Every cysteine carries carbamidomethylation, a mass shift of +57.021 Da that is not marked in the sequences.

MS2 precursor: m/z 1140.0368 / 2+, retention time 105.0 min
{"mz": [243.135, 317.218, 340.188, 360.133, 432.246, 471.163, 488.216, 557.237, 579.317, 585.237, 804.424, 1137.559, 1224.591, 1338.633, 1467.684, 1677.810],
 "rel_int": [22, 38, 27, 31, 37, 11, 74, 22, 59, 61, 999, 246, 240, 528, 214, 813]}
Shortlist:
1. IEMGGNPLENSGFEPGAFDGLK [high, 99%]
Modifications: none
Molecular formula: C100H151N25O34S
Precursor mass error: +0.6 ppm
Cleavages seen: 11 of 21
Protein match: Biglycan (BGN, P21810)
Position in protein: 188-209
Organism: Homo sapiens
Neutral mass: 2278.059 Da
Annotated peaks: 243.135 = b2+ | 317.218 = y3+ | 340.188 = int PLE | 360.133 = int MGGN | 432.246 = y4+ | 488.216 = b5+ | 579.317 = y5+ | 585.237 = b6-NH3+ | 804.424 = y8+ | 1137.559 = y11+ | 1224.591 = y12+ | 1338.633 = y13+ | 1467.684 = y14+ | 1677.810 = y16+

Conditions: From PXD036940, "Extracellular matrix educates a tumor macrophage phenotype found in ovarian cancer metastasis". In terms of species, the sample is from Homo sapiens. Decellularized tissue sections; ECM enriched, solubilized in 8 M urea, reduced, alkylated, Lys-C and trypsin digested; label-free nanoUPLC-MS/MS (Orbitrap), Mascot search. Recorded for this sample: clinical group: ovarian cancer metastasis; extract: ECM enrichment, urea solubilization, trypsin digest. Proteins were cut into peptides with trypsin. Acquisition was done on Q Exactive.